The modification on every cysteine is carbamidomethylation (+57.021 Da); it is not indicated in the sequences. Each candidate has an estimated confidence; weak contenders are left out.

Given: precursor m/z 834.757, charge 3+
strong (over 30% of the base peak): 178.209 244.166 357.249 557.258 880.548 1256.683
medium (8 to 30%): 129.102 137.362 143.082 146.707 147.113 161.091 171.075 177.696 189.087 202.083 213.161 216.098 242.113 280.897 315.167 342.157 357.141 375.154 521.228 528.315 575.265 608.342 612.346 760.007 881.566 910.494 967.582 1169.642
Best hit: STADSIISQSQQSSDSPDLVVLPK
Assignment confidence: highly likely
Not ruled out: none
Mods: none | Elemental formula: C105H176N28O42 | Monoisotopic mass: 2501.2497 Da | Backbone bonds with an ion: 10 of 23 | Species: Trichoplusia ni | Precursor neutral mass: 2501.249 Da | Residues the ladder does not order: S1-T2, A3-D4, S5-I6, I7-Q12, S14-D15, P17-V21
Ions assigned: 244.17 y2; 357.25 y3; 880.55 y8; 557.26 b6-H2O; 1256.68 y12; 216.10 int SQ; 1169.64 y11; 242.11 b3-H2O; 147.11 y1; 967.58 y9; 357.14 b4-H2O; 189.09 b2; 575.27 b6; 129.10 y1-H2O; 375.15 b4; 171.08 b2-H2O; 213.16 int LV; 161.09 a2

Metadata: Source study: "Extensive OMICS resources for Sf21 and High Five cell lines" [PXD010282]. Species in the dataset: Spodoptera frugiperda and Trichoplusia ni. The protease here was trypsin. Charge deconvolution was applied to those fragments whose charge was readable.